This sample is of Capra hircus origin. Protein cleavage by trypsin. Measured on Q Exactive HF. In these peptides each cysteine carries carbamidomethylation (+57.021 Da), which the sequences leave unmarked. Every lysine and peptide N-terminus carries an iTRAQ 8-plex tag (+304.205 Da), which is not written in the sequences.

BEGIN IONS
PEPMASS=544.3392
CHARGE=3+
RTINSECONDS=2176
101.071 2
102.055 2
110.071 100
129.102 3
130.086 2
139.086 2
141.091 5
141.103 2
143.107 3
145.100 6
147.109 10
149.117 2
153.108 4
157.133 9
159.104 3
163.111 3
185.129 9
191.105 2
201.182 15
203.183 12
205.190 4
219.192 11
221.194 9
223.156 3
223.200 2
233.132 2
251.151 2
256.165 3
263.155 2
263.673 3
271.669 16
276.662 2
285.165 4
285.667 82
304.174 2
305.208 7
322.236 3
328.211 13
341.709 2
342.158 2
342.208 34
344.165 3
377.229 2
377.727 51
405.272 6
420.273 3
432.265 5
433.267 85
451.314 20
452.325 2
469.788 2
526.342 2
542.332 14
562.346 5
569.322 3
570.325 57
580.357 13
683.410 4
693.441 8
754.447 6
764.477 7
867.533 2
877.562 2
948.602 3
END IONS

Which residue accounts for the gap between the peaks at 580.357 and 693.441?
Spacing 113.084 -> leucine or isoleucine (L/I), residue mass 113.084.

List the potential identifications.
QHIALALEK (99%)

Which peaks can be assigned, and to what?
110.071 (imm(H)), 433.267 (b1), 285.667 (b2++), 570.325 (b2), 377.727 (b4++), 342.208 (b3++), 451.314 (y1), 542.332 (a2), 580.357 (y2), 185.129 (int(IA)), 157.133 (int(IA-CO)), 693.441 (y3), 764.477 (y4), 405.272 (a1), 754.447 (b4), 562.346 (y2-H2O), 683.410 (b3), 948.602 (y6), 256.165 (int(ALA)), 223.156 (int(HI-CO)), 867.533 (b5), 469.788 (b6++), 877.562 (y5), 101.071 (imm(Q)), 276.662 (b2-H2O++), 251.151 (int(HI)), 102.055 (imm(E))

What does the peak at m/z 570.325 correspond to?
The ion at m/z 570.325 is b2, corresponding to the first 2 residues (QH), charge 1+.